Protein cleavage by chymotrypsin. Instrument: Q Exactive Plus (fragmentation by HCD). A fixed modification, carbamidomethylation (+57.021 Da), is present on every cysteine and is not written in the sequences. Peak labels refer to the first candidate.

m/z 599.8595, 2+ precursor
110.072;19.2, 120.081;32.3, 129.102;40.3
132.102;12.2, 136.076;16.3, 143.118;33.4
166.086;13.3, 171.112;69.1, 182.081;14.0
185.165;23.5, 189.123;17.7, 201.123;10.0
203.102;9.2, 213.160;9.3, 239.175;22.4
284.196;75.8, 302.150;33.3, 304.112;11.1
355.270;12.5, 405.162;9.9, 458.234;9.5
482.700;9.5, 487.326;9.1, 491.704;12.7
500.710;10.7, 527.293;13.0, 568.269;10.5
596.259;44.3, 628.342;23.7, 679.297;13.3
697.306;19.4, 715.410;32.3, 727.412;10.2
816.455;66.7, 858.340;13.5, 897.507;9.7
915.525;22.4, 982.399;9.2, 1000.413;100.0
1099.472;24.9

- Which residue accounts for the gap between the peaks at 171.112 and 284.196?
  Gap: 113.084 | Match: leucine or isoleucine (L/I) | Residue mass: 113.084

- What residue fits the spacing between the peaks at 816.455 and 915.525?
  Gap of 99.070 observed, consistent with residue mass 99.068 for valine (V).

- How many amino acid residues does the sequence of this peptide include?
  13 residues in total.

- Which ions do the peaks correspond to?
  132.102 = y1, 189.123 = y2, 487.326 = y5, 715.410 = y8, 816.455 = y9, 915.525 = y10, 171.112 = b2, 284.196 = b3, 897.507 = b10, 143.118 = a2

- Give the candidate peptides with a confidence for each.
  VALVTGGNKGIGL, 0.99

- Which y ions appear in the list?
  y1, y2, y5, y8, y9 and y10.

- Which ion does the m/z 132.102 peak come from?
  m/z 132.102 is due to y1, that is, the last residue (L), charge 1+.

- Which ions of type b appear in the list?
  b2, b3 and b10.

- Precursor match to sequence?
  Error in ppm: -3.1 (calculated m/z 599.8613).